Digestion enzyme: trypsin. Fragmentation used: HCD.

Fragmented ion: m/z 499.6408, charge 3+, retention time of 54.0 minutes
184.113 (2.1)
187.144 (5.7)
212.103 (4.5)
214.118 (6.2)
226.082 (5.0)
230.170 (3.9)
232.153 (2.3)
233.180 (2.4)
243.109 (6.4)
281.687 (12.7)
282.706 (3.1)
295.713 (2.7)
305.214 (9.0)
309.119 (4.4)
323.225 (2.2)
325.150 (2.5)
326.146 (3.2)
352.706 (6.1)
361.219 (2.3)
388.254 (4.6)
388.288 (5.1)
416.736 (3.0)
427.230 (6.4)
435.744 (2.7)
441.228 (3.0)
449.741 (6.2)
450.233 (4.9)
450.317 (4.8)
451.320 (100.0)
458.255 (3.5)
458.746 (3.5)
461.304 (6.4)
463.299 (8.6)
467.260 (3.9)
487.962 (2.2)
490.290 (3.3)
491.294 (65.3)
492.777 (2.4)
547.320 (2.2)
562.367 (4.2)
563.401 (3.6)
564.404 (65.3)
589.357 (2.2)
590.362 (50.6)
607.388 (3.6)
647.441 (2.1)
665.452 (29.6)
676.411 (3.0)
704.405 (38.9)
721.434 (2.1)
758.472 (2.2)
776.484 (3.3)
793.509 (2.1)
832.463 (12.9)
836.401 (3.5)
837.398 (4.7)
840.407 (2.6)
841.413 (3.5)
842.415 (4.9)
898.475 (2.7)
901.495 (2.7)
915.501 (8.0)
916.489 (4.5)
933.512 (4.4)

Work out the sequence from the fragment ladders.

For precursor m/z 499.6408 and charge 3+: neutral mass 1495.901 Da.

The y-ion series, read from the C-terminus, with a start of 19.018 (water plus a proton):
y1 451.320: +432.302 = K(+304.21)
y2 564.404: +113.084 = L/I
y3 665.452: +101.048 = T
y4 793.509: +128.057 = Q
Final y -> MH+: 703.40 = a gap, left open

b series | from N-terminus | start H+ (1.007):
b1 491.294: +490.287 = W with the terminal +304.21
b2 590.362: +99.068 = V
b3 704.405: +114.043 = N
b4 832.463: +128.058 = Q
b5 933.512: +101.049 = T
Gap from the last b ion to MH+ - H2O: 545.39 = tentatively K(+304.21) + L/I, order unknown

The peptide (tmtpro)-WVNQTLK(tmtpro) is the match, with a theoretical mass of 1495.901 Da. These steps cannot tell L from I.

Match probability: 99%
Fragment matches:
- 214.12: VN internal
- 243.11: NQ internal
- 282.71: y2 2+
- 305.21: cleaved tag
- 388.25: y4-H2O 2+
- 451.32: y1
- 463.30: a1
- 491.29: b1
- 562.37: a2
- 564.40: y2
- 590.36: b2
- 647.44: y3-H2O
- 665.45: y3
- 676.41: a3
- 704.41: b3
- 776.48: y4-NH3
- 793.51: y4
- 832.46: b4
- 915.50: b5-H2O
- 916.49: b5-NH3
- 933.51: b5